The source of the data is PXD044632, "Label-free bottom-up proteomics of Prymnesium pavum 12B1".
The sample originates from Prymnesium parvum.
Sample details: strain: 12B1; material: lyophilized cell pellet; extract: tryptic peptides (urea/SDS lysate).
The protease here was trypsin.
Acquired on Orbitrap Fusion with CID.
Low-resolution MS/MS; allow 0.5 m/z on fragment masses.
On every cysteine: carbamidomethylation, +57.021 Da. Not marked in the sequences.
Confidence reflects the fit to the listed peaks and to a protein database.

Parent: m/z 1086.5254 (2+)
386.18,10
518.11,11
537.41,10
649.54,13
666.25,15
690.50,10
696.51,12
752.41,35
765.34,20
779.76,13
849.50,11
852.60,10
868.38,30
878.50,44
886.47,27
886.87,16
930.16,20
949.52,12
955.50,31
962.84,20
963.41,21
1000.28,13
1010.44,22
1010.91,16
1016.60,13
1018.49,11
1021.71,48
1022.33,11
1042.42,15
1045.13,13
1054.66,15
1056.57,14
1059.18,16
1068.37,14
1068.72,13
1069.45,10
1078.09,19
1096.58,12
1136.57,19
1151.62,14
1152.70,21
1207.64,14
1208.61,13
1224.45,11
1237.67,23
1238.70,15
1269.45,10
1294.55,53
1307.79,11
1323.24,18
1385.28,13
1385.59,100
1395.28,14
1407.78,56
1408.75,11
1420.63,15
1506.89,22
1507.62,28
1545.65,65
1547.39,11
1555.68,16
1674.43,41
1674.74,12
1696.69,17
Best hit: LSAEHQVLSADGVIFEGDER (prob. 99%)
Molecular formula: C93H146N26O34; Precursor mass error: -6.1 ppm; Bonds covered: 9 of 19; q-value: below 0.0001; Measured neutral mass: 2171.036 Da; Stretches of unproven order: L1-E4, H5-Q6, G12-V13, F15-R20
Peak assignments: y13 (1407.78), y12 (1294.55), y9 (1021.71), b8 (878.50), y6 (752.41), y16²⁺ (886.47), y14 (1506.89), b7 (765.34), y10 (1136.57), b6 (666.25), b14 (1420.63), b11 (1151.62), y11 (1207.64), y13 13C (1408.75), b10-H2O (1018.49), b13 (1307.79)